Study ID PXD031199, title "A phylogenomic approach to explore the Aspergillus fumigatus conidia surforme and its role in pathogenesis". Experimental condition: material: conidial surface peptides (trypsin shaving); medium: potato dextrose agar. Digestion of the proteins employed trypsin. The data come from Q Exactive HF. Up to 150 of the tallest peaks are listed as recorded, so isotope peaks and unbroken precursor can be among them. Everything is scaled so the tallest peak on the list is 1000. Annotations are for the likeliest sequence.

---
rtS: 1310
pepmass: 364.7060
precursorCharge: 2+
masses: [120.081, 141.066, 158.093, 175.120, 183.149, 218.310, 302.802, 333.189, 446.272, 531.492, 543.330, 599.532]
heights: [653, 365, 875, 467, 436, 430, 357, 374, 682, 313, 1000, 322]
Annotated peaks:
- 175.120: y1
- 333.189: y3
- 446.272: y4
- 543.330: y5
- 158.093: a2
Plausible peptides:
1. NAPIGTR (confidence 0.99)
Molecular formula: C30H53N11O10
Error: -0.3 ppm
Cleavages seen: 4 of 6